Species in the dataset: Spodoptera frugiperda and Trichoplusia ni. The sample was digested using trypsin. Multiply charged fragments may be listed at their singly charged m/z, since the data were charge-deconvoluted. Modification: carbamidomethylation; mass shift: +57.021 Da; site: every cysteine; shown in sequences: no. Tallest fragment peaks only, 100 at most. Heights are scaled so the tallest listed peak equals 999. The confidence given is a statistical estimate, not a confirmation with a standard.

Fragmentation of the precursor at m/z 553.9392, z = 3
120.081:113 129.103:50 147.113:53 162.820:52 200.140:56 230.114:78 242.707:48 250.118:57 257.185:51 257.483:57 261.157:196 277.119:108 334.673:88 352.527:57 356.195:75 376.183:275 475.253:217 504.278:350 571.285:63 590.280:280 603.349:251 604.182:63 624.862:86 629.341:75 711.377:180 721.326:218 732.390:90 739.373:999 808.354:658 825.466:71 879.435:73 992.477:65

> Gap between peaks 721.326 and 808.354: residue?
It works out to 87.028, which fits serine (S) (residue mass 87.032).

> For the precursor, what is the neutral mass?
1658.796 Da, calculated as (m/z − 1.00728) × 3.

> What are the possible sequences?
VGREEPAISMDVN(deam)GGK (99%)

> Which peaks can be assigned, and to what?
129.103 (a2), 147.113 (y1), 261.157 (y3), 334.673 (b6++), 376.183 (y4), 475.253 (y5), 571.285 (b5), 590.280 (y6), 711.377 (a7), 721.326 (y7), 739.373 (b7), 808.354 (y8), 992.477 (y10)